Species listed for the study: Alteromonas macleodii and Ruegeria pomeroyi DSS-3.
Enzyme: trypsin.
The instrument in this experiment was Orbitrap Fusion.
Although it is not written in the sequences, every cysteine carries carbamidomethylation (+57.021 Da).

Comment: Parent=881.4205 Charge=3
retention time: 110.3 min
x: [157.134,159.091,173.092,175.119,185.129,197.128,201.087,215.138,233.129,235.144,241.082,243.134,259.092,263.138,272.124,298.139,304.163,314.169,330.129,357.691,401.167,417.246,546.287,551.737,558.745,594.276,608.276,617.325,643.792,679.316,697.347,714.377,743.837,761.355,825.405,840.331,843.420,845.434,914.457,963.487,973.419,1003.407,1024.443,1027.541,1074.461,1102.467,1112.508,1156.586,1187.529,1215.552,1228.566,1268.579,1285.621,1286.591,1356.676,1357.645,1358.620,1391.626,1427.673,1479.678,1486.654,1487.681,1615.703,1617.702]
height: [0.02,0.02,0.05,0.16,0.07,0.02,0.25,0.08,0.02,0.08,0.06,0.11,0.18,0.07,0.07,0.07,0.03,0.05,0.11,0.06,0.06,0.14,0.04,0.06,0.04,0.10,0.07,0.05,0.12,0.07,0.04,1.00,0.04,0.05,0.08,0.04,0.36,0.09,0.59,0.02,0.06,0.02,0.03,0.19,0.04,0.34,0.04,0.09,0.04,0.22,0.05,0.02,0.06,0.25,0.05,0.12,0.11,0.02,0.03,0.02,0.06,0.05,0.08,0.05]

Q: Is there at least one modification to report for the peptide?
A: No, there is none to report.

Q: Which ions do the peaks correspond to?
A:
  714.377 y6
  914.457 y8
  843.420 y7
  1102.467 b9
  201.087 AE internal
  1286.591 b11
  1215.552 b10
  1027.541 y9
  259.092 EE internal
  175.119 y1
  417.246 y3
  1357.645 b12
  643.792 b11++
  330.129 AEE internal
  243.134 EI internal
  1156.586 y10
  235.144 a2
  825.405 y7-H2O
  1615.703 b14
  215.138 EI-CO internal
  272.124 AAE internal
  679.316 b12++
  298.139 AEP internal
  185.129 IA internal
  263.138 b2
  608.276 b10++
  973.419 b8
  401.167 AAEE internal
  241.082 EE-H2O internal
  1486.654 b13
  357.691 y6++
  551.737 b9++
  1285.621 y11
  314.169 EIA internal
  617.325 y5
  173.092 AE-CO internal
  1356.676 y12
  697.347 y6-NH3
  743.837 b13++
  546.287 y4
  304.163 y2
  157.134 IA-CO internal
  1268.579 b11-H2O

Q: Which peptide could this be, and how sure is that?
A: {"VYLDTHDEEIAAEELAEPAELER": 0.99}

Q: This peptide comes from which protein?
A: Cobaltochelatase subunit CobT (SPO2855, Q5LPJ3, Ruegeria pomeroyi), residues 309 to 331.

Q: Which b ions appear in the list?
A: b2, b8, b9, b10, b11, b12, b13 and b14.